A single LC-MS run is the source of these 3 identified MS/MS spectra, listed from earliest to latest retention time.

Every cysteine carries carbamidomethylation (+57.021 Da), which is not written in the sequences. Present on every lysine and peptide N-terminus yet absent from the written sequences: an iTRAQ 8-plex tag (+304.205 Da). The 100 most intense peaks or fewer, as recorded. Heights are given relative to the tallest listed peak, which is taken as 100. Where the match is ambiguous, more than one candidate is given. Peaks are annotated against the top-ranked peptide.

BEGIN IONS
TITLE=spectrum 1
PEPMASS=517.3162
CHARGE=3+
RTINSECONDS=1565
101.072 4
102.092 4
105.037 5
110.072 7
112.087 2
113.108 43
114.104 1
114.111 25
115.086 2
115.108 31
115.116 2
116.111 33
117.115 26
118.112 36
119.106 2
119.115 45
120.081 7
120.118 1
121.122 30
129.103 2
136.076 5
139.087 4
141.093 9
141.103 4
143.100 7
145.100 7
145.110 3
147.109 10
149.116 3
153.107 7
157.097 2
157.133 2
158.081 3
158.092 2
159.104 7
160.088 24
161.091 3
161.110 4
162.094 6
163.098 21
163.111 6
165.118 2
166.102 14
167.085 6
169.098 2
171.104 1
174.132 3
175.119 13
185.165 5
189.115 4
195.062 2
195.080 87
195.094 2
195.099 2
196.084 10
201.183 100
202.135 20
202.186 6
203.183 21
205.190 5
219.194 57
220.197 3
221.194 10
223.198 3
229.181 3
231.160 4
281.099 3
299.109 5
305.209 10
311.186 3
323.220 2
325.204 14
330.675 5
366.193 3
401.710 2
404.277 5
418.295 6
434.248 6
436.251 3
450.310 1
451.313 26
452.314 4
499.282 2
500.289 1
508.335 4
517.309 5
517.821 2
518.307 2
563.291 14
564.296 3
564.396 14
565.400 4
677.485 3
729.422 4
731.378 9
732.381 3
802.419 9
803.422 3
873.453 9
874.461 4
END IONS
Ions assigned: 451.31: y1+ | 564.40: y2+ | 677.49: y3+ | 434.25: b1+ | 563.29: b2+ | 731.38: b4+ | 802.42: b5+ | 873.45: b6+ | 517.31: p+++ | 305.21: tag ion | 113.11: reporter ion | 114.10: reporter ion | 114.11: reporter ion | 115.11: reporter ion | 115.12: reporter ion | 116.11: reporter ion | 117.12: reporter ion | 118.11: reporter ion | 119.11: reporter ion | 119.12: reporter ion | 120.12: reporter ion | 121.12: reporter ion | 452.31: y1+ isotope | 564.30: b2+ isotope | 565.40: y2+ isotope | 732.38: b4+ isotope | 803.42: b5+ isotope | 874.46: b6+ isotope
Proposed peptides:
* EEPAAAILK (good, 90%)

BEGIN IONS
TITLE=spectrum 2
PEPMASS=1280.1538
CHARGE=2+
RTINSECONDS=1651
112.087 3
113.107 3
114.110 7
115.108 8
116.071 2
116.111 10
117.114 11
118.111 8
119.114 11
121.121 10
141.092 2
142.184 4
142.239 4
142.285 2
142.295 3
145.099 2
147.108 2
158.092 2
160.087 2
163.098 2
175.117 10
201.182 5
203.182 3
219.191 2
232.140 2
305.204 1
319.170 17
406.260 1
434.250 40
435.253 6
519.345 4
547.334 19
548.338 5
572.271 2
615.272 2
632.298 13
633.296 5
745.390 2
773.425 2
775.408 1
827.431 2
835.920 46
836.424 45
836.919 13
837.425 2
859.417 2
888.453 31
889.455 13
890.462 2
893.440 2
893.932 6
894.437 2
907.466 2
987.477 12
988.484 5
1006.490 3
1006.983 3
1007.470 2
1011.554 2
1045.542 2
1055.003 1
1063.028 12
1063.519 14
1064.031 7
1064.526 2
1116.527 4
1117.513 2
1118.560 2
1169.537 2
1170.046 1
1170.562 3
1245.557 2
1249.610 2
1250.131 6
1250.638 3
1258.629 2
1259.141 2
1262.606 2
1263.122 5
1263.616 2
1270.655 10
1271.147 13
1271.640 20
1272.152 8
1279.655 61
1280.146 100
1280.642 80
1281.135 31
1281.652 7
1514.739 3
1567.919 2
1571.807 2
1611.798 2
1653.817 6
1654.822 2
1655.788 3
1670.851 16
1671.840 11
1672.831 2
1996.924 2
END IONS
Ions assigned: 175.12: y1+ | 232.14: y2+ | 319.17: y3+ | 632.30: y6+ | 745.39: y7+ | 859.42: y8+ | 987.48: y10+ | 1116.53: y11+ | 1245.56: y12+ | 1514.74: y14+ | 1670.85: y16+ | 835.92: y16++ | 893.44: y17++ | 1006.49: y19++ | 1063.03: y20++ | 434.25: b1+ | 547.33: b2+ | 773.43: b4+ | 888.45: b5+ | 1571.81: b11+ | 907.47: b14++ | 158.09: y1-NH3+ | 615.27: y6-NH3+ | 1653.82: y16-NH3+ | 1611.80: b12-NH3+ | 406.26: a1+ | 519.35: a2+ | 1270.66: p-H2O++ | 112.09: immonium R-NH3 | 113.11: reporter ion | 114.11: reporter ion | 115.11: reporter ion | 116.11: reporter ion | 117.11: reporter ion | 118.11: reporter ion | 119.11: reporter ion | 121.12: reporter ion | 435.25: b1+ isotope | 548.34: b2+ isotope | 633.30: y6+ isotope | 836.42: y16++ isotope | 836.92: y16++ 2nd isotope | 837.43: y16++ 3rd isotope | 889.46: b5+ isotope | 890.46: b5+ 2nd isotope | 988.48: y10+ isotope | 1006.98: y19++ isotope | 1271.15: p-H2O++ isotope | 1271.64: p-H2O++ 2nd isotope | 1272.15: p-H2O++ 3rd isotope | 1654.82: y16-NH3+ isotope
Proposed peptides:
* ELPEDGVIREEGANIPSQ[Deamidated]SGR picked at isotope +1 (good, 90%)

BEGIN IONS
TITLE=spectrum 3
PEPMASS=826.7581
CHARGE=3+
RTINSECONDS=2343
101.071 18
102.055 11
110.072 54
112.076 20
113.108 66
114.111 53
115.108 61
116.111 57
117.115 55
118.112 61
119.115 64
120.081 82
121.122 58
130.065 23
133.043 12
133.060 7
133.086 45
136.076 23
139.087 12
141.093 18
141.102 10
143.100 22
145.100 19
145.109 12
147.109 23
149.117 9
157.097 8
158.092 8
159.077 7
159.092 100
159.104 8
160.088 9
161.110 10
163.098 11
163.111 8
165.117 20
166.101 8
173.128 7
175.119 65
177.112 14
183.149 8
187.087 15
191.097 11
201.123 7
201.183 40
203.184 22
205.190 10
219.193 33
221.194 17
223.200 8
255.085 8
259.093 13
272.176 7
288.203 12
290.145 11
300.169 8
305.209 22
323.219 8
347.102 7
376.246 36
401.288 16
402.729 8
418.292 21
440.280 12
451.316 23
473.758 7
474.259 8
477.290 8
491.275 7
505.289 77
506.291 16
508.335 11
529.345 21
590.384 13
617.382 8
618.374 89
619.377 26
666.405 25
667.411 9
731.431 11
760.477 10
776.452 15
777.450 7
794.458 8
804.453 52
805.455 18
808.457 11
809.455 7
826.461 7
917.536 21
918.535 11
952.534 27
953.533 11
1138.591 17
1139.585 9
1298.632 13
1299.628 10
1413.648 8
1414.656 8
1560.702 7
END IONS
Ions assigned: 175.12: y1+ | 288.20: y2+ | 401.29: y3+ | 529.35: y4+ | 666.41: y5+ | 794.46: y6+ | 952.53: y8+ | 1138.59: y10+ | 1298.63: y11+ | 1413.65: y12+ | 1560.70: y13+ | 376.25: b1+ | 505.29: b2+ | 618.37: b3+ | 804.45: b4+ | 917.54: b5+ | 158.09: y1-NH3+ | 477.29: a2+ | 590.38: a3+ | 159.08: GT internal | 272.18: IW-CO internal | 300.17: IW internal | 347.10: CGE internal | 101.07: immonium Q | 102.06: immonium E | 110.07: immonium H | 133.04: immonium C(cam) | 159.09: immonium W | 305.21: tag ion | 113.11: reporter ion | 114.11: reporter ion | 115.11: reporter ion | 116.11: reporter ion | 117.12: reporter ion | 118.11: reporter ion | 119.12: reporter ion | 121.12: reporter ion | 506.29: b2+ isotope | 619.38: b3+ isotope | 667.41: y5+ isotope | 805.46: b4+ isotope | 918.54: b5+ isotope | 953.53: y8+ isotope | 1139.59: y10+ isotope | 1299.63: y11+ isotope | 1414.66: y12+ isotope
Proposed peptides:
* AEIWLFDCGEGTQHQLLR picked at isotope +1 (firm, 99%)

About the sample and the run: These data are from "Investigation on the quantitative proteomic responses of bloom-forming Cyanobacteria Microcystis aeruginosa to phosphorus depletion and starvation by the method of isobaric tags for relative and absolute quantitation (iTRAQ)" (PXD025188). The analysed material came from Microcystis aeruginosa. The study asks how phosphorus limitation changes the proteome of the bloom-forming cyanobacterium Microcystis aeruginosa FACHB-905 and its microcystin production. Cultures were grown for 7 days at 5.4, 0.054 or 0 mg/L phosphorus, and biological replicates were combined in one 8-plex iTRAQ experiment. The runs are the 15 SCX fractions of that single labelled mixture. Conditions of this sample: strain: FACHB-905; material: cells; medium: BG-11 with varied phosphorus; time: 7 days; mixed conditions: phosphorus 5.4 mg/L (2 replicates), 0.054 mg/L (3 replicates), 0 mg/L (3 replicates); fraction: SCX fraction 10. enzyme=trypsin. Which instrument and fragmentation? Q Exactive HF and HCD.